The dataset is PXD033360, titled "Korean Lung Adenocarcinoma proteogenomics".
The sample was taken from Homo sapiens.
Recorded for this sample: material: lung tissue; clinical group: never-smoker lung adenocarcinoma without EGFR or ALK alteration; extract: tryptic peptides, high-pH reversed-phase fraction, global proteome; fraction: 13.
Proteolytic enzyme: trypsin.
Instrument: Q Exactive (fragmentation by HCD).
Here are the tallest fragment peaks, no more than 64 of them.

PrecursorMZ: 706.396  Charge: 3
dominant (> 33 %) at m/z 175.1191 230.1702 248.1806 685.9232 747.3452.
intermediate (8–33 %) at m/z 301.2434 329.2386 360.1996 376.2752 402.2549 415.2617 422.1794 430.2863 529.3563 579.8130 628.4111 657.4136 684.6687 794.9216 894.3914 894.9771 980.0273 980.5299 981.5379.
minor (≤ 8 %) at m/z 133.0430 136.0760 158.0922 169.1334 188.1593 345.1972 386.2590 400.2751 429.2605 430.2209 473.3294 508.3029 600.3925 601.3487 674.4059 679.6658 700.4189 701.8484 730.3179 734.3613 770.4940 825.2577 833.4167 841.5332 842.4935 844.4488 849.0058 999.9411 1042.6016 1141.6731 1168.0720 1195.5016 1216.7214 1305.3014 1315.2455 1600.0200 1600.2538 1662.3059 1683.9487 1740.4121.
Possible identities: {"[+229.1629]-VTVAGLAGK[+229.1629]DPVQ[+0.9840]C[+57.0215]SR": 0.95}
Elemental formula: C85[13C]8H159N23[15N]2O28S | Calculated mass: 2116.1716 Da | Share of listed intensity explained: 55% | Organism: Homo sapiens | Measured neutral mass: 2116.166 Da | Residues the ladder does not order: G8-K9, P11-Q13, C14-S15
Annotated peaks:
ion	m/z
y(6)	747.35
cleaved tag	230.17
b(10)^2+	685.92
y(1)	175.12
b(1)	329.24
b(2)	430.29
a(1)	301.24
y(15)^2+	894.98
b(3)	529.36
b(5)	657.41
y(13)^2+	794.92
y(3)	422.18
b(9)^2+	628.41
y(6)-NH3	730.32
b(4)	600.39
AGK[+229.1629]D internal	601.35
b(7)	841.53
y(1)-NH3	158.09
y(14)^2+	844.45
b(6)	770.49
immonium C(cam)	133.04